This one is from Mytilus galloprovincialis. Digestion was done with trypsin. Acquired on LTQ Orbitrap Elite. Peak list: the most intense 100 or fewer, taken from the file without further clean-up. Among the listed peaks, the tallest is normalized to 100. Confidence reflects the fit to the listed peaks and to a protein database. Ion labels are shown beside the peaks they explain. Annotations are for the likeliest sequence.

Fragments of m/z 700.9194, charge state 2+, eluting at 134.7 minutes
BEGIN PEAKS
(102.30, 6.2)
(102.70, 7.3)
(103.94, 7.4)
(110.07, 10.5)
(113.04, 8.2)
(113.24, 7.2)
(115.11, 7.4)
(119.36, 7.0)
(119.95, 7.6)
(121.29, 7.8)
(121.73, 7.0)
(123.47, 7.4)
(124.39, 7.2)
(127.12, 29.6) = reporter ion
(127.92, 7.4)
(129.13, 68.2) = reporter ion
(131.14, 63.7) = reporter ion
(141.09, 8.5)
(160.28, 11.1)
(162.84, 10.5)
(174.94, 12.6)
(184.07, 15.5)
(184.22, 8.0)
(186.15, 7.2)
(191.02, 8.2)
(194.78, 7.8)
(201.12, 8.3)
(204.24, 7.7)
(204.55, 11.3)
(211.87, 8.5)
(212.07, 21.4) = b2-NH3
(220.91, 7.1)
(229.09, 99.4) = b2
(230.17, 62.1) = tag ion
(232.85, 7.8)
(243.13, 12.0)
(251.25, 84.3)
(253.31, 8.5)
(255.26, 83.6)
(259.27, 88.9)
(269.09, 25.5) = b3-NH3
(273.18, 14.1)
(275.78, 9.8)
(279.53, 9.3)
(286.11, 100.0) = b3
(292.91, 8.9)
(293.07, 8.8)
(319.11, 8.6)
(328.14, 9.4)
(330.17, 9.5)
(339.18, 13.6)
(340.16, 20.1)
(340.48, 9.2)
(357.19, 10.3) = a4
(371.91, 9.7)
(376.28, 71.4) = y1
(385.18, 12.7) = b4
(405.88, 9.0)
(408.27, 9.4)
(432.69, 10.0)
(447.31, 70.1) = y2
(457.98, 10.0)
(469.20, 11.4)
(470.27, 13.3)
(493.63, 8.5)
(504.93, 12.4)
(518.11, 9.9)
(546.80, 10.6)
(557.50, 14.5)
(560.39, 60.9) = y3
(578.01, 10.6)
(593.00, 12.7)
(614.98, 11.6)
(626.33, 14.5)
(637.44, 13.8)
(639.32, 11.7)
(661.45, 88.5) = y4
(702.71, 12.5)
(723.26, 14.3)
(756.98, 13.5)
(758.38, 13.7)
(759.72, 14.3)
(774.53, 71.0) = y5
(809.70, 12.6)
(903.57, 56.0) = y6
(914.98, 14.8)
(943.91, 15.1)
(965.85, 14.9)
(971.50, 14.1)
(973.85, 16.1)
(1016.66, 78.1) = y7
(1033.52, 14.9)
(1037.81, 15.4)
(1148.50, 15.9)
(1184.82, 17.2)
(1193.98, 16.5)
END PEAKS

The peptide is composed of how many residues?
11 residues.

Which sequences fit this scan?
#1 NNGVLELTLAK[+229.1629], 0.99

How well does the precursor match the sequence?
The mass error is +0.3 ppm, as the calculated m/z is 700.9192.